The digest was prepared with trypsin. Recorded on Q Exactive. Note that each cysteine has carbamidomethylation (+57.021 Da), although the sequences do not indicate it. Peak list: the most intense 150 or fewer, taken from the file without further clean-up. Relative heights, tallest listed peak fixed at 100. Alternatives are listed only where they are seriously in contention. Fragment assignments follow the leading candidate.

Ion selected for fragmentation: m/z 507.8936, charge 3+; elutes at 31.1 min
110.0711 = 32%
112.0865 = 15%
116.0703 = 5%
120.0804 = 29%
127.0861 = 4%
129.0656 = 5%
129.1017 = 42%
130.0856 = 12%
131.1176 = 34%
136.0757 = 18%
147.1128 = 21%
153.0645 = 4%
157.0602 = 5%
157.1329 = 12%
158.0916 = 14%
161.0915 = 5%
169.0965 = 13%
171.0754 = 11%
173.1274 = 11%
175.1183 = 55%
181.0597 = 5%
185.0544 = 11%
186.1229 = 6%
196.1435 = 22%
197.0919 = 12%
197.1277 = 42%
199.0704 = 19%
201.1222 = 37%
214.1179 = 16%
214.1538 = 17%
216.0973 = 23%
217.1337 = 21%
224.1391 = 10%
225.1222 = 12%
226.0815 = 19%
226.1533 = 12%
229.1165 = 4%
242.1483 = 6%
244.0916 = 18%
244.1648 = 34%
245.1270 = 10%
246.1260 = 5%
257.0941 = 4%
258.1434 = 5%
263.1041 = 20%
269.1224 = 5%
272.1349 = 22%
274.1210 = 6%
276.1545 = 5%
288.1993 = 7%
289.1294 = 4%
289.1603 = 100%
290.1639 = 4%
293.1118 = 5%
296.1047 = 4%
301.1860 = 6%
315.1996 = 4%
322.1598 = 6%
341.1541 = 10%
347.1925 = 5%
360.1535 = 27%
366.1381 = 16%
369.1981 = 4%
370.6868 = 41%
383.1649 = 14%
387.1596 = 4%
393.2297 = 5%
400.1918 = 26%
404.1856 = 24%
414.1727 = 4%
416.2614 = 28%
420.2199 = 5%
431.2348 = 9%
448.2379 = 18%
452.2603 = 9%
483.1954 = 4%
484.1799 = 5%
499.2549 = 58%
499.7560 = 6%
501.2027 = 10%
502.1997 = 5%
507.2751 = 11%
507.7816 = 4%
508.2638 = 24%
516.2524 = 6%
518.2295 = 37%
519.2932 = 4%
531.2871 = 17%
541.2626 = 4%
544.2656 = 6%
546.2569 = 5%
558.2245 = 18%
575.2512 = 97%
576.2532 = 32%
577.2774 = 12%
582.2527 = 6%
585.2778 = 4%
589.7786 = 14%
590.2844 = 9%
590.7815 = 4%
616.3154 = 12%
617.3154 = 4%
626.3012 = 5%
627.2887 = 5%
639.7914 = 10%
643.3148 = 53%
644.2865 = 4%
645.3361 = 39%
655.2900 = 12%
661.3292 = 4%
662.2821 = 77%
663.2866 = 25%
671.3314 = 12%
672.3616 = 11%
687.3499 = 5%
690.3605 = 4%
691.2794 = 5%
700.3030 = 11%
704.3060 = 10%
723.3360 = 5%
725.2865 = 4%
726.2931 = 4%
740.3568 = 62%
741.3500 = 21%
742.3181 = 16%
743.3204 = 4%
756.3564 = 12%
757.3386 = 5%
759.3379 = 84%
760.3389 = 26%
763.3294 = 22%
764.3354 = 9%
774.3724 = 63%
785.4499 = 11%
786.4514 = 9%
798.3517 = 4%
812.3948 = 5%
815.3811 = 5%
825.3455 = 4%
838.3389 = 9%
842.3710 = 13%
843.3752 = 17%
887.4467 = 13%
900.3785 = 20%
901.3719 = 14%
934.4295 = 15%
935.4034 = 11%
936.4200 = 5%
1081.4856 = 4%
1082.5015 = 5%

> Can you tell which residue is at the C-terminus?
Arginine (R)

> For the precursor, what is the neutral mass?
With 1.00728 as the proton mass, (m/z − 1.00728) × 3 = 1520.659 Da.

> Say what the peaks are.
y(1) +R	175.1183
y(2) +N	289.1603
y(3) +D	404.1856
y(4) +N	518.2295
y(5) +G	575.2512
y(6) +S	662.2821
y(7) +T	763.3294
y(11)++	639.7914
y(12)++ +E	704.3060
b(2) +NE	244.0916
b(3) +R	400.1918
b(6) +PFD	759.3379
y(1)-NH3	158.0916
y(2)-NH3	272.1349
y(3)-NH3	387.1596
y(4)-NH3	501.2027
y(5)-NH3	558.2245
b(2)-H2O	226.0815
b(3)-NH3	383.1649
b(5)-H2O	626.3012
b(5)-NH3	627.2887
b(6)-NH3	742.3181
b(7)-H2O	842.3710
a(2)	216.0973
internal PFD	360.1535
internal RPFD	516.2524
R-NH3 immonium	112.0865
F immonium	120.0804
y(2) iso1	290.1639
y(5) iso1	576.2532
y(6) iso1	663.2866
b(6)-NH3 iso1	743.3204
b(6) iso1	760.3389
y(7) iso1	764.3354

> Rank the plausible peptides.
NERPFDTSGNDNR, almost certain

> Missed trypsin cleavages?
No missed sites.